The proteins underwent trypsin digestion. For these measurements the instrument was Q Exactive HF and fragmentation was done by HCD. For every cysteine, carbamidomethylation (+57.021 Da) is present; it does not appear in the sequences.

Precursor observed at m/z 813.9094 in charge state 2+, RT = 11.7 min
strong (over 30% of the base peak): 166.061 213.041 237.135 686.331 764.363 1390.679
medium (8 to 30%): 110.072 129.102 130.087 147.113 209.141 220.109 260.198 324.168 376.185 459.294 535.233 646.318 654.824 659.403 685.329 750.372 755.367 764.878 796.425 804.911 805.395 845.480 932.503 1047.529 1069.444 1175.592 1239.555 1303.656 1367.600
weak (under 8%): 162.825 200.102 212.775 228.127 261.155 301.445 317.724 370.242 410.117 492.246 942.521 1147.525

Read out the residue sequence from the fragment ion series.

For the precursor at m/z 813.9094 in charge state 2+, the neutral mass is 1625.804 Da.

y fragments, read from the C-terminus, starting with one water and one proton (19.018):
y1 147.113: +128.095 = K
y2 260.198: +113.085 = L/I
y4 459.294: +199.096 = a gap that could be A + Q
y6 659.403: +200.109 = a gap that could be L/I + S, or T + V
y ion 845.480: +186.077 = a gap that could be W, or A + D, or E + G
y ion 932.503: +87.023 = S
y ion 1047.529: +115.026 = D
y ion 1175.592: +128.063 = Q
y ion 1303.656: +128.064 = Q
y ion 1390.679: +87.023 = S
Delta mass, final y ion to intact peptide (MH+): 236.13 = a gap that could be H + V

b series, read from the N-terminus, starting from a proton (1.007):
b2 237.135: +236.128 = a gap that could be H + V
b3 324.168: +87.033 = S
b ion 1069.444: +745.276 = an unassigned stretch
b ion 1239.555: +170.111 = a gap that could be A + V, or G + L/I
b ion 1367.600: +128.045 = Q
MH+ - H2O - last b ion: 241.20 = an unassigned stretch

Joining the ladders at b 1069.444 and y 659.403: 101.03 = T
Joining the ladders at b 1069.444 and y 459.294: 99.08 = V
Joining the ladders at b 1239.555 and y 459.294: 71.03 = A

These singly charged ions give only part of the sequence: (236.128 Da)SQQDS(186.077 Da)TVAQLK. L = Leu or Ile.

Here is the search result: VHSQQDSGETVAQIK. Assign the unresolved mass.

VH accounts for the 236.128 gap (calc. 236.127).
GE accounts for the 186.077 gap (calc. 186.064).
Whole peptide: calculated 1625.801 Da, measured 1625.804.

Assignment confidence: 99%
Peak identities:
m/z 110.072: imm. H
m/z 129.102: y1-H2O
m/z 130.087: y1-NH3
m/z 147.113: y1
m/z 200.102: internal-AQ
m/z 209.141: a2
m/z 237.135: b2
m/z 260.198: y2
m/z 324.168: b3
m/z 459.294: y4
m/z 535.233: b10++
m/z 659.403: y6
m/z 755.367: y14-H2O++
m/z 764.363: y14++
m/z 804.911: precursor-H2O++
m/z 805.395: precursor-NH3++
m/z 845.480: y8
m/z 932.503: y9
m/z 1047.529: y10
m/z 1069.444: b10
m/z 1175.592: y11
m/z 1239.555: b12
m/z 1303.656: y12
m/z 1367.600: b13
m/z 1390.679: y13